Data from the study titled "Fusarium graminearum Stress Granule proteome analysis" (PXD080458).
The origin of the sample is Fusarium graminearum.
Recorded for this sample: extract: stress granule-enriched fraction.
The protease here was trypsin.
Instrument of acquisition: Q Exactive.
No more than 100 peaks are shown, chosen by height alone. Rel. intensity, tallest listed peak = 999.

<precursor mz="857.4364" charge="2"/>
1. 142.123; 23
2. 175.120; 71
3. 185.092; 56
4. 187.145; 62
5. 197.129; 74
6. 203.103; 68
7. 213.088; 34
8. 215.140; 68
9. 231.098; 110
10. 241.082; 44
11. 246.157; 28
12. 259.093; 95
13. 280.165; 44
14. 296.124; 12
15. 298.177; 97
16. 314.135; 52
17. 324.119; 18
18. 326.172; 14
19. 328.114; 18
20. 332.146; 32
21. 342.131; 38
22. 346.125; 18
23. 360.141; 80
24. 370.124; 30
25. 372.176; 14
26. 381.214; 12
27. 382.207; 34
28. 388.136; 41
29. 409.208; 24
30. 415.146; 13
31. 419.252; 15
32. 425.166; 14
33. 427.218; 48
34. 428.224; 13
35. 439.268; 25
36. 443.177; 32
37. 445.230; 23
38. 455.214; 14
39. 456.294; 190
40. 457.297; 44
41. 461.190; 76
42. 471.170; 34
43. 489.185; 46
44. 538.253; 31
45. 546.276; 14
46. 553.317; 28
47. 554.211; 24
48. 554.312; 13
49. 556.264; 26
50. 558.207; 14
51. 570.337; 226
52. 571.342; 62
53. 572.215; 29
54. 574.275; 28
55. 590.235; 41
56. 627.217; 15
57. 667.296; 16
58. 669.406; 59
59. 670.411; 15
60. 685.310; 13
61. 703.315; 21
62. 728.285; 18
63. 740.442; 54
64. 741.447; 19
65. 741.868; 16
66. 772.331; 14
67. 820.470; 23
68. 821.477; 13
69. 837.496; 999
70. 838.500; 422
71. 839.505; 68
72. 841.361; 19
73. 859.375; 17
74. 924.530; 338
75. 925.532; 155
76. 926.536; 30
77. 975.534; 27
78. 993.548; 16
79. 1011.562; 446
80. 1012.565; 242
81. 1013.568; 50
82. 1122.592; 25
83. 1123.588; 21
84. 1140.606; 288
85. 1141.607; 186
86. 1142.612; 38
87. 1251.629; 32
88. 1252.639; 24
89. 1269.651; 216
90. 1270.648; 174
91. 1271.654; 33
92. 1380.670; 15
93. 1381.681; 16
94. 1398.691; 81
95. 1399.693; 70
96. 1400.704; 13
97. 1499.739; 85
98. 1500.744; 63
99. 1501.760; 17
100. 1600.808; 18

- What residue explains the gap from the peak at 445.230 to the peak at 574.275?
  Subtraction gives 129.045, which matches the residue mass of glutamate (E) (129.043).

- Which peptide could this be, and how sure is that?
  ITTEEESSPAVNPLAR
ID confidence: very high
Also possible: n/a

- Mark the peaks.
  837.496: y8 | 1011.562: y10 | 838.500: y8 iso1 | 924.530: y9 | 1140.606: y11 | 1012.565: y10 iso1 | 570.337: y5 | 1269.651: y12 | 456.294: y4 | 1141.607: y11 iso1 | 1270.648: y12 iso1 | 925.532: y9 iso1 | 231.098: int(TE) | 298.177: b3-H2O | 259.093: int(EE) | 1499.739: y14 | 1398.691: y13 | 360.141: int(TEE) | 461.190: int(TTEE) | 197.129: b2-H2O | 175.120: y1 | 1399.693: y13 iso1 | 839.505: y8 iso2 | 215.140: b2 | 203.103: int(TT) | 1500.744: y14 iso1 | 571.342: y5 iso1 | 187.145: a2 | 669.406: y6 | 185.092: int(SP) | 740.442: y7 | 314.135: int(TTE-H2O) | 1013.568: y10 iso2 | 427.218: b4-H2O | 489.185: int(TEEE) | 457.297: y4 iso1 | 241.082: int(EE-H2O) | 388.136: int(EEE) | 342.131: int(TEE-H2O) | 1142.612: y11 iso2 | 213.088: int(TE-H2O) | 382.207: int(PAVN) | 1271.654: y12 iso2 | 1251.629: y12-H2O | 332.146: int(TTE) | 370.124: int(EEE-H2O) | 926.536: y9 iso2 | 246.157: y2 | 553.317: y5-NH3 | 574.275: b5 | 556.264: b5-H2O | 439.268: y4-NH3 | 1122.592: y11-H2O | 1252.639: y12-H2O iso1 | 445.230: b4 | 820.470: y8-NH3 | 1123.588: y11-H2O iso1 | 703.315: b6 | 741.447: y7 iso1 | 328.114: int(EES-H2O) | 346.125: int(EES) | 1501.760: y14 iso2 | 859.375: b8-H2O | 1381.681: y13-H2O iso1 | 993.548: y10-H2O | 670.411: y6 iso1 | 419.252: y8(2+) | 1380.670: y13-H2O | 772.331: b7-H2O | 546.276: a5 | 428.224: b4-H2O iso1 | 1400.704: y13 iso2 | 821.477: y8-NH3 iso1 | 685.310: b6-H2O

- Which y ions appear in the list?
  y1, y2, y4, y5, y6, y7, y8, y9, y10, y11, y12, y13 and y14.